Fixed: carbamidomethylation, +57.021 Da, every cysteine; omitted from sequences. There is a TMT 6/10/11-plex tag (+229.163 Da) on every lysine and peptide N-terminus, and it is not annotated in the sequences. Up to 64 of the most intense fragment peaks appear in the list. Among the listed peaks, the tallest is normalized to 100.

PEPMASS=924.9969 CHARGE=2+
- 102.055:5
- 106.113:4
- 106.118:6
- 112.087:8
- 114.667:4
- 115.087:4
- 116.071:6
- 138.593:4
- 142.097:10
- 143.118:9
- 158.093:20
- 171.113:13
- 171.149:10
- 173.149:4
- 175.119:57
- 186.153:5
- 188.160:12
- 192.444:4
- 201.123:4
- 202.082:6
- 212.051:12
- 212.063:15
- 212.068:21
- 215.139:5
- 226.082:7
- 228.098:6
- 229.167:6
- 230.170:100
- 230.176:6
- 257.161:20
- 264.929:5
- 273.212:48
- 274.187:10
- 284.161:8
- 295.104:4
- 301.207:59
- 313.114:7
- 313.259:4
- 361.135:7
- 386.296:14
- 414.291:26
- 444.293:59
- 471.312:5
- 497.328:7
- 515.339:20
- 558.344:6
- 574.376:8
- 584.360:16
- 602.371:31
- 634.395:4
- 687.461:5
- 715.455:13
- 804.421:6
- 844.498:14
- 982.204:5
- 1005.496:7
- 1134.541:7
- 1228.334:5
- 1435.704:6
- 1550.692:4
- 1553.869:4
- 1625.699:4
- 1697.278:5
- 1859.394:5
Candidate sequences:
1. ALTSIENSASSDAVVR (prob. 0.99)
Chemical formula: C74[13C]4H134N21[15N]O29
Monoisotopic mass: 1847.9792 Da
Intensity explained: 73%
Fragment assignments: {"immonium E": 102.055, "immonium R-NH3": 112.087, "AV-CO internal": 143.118, "y1-NH3": 158.093, "AV internal": 171.113, "y1": 175.119, "SI internal": 201.123, "NS internal": 202.082, "LT internal": 215.139, "tag ion": 230.170, "y2-NH3": 257.161, "a1": 273.212, "y2": 274.187, "b1": 301.207, "ASSD internal": 361.135, "a2": 386.296, "b2": 414.291, "y4": 444.293, "b3-H2O": 497.328, "b3": 515.339, "a4": 574.376, "b4-H2O": 584.360, "b4": 602.371, "a5": 687.461, "b5": 715.455, "y8": 804.421, "b6": 844.498, "y10": 1005.496, "y11": 1134.541, "y14": 1435.704}

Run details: The material is from Drosophila melanogaster. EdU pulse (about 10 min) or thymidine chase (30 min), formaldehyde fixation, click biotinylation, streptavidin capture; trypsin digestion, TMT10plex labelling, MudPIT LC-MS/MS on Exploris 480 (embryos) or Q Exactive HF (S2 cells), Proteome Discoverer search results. The protease used was trypsin. Fragmentation: HCD.